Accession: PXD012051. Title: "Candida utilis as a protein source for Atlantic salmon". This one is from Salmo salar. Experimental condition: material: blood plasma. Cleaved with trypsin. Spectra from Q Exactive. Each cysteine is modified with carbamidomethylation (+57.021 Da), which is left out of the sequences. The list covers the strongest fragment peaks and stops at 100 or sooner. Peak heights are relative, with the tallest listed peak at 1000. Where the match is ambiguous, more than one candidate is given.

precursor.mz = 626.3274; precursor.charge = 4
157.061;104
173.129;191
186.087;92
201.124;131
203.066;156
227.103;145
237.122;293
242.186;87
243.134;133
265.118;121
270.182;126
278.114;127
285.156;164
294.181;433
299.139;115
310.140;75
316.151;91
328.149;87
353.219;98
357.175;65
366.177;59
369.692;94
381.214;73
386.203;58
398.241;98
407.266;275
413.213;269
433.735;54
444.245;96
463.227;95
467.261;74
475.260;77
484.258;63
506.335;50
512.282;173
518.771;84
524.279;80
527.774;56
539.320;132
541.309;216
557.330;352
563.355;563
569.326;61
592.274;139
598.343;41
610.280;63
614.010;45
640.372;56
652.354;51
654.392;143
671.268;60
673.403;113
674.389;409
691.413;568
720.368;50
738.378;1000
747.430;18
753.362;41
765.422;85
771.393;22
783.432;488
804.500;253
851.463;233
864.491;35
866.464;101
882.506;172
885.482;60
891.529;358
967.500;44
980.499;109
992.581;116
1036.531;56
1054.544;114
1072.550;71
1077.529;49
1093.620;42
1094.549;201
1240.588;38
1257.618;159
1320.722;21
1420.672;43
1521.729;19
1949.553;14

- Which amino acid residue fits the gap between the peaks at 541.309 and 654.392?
  A gap of 113.083 fits leucine or isoleucine (L/I), residue mass 113.084.

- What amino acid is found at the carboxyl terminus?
  Lysine (K)

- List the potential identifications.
  GKGQGILEVVTYYNELPEVHEK (almost certain)

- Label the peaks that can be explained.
  738.378: y_6, 783.432: b_8, 413.213: y_3, 851.463: y_7, 541.309: b_6, 1094.549: y_9, 512.282: y_4, 882.506: b_9, 1257.618: y_10, 654.392: b_7, 592.274: internal-PEVHE, 980.499: y_8, 463.227: internal-PEVH, 369.692: y_6(2+), 765.422: b_8-H2O, 524.279: b_6-NH3, 357.175: internal-NEL, 366.177: internal-EVH, 1036.531: b_19-H2O(2+), 720.368: y_6-H2O, 1077.529: y_9-NH3, 1420.672: y_11, 1240.588: y_10-NH3, 864.491: b_9-H2O, 1521.729: y_12
Probably co-isolated: SDIKLPETTSIQGVIFK (3+), giving 203.066: b_2, 294.181: y_2, 316.151: b_3, 407.266: y_3, 444.245: b_4, 506.335: y_4, 557.330: b_5, 563.355: y_5, 691.413: y_6, 804.500: y_7, 891.529: y_8, 992.581: y_9, 1072.550: b_10, 1093.620: y_10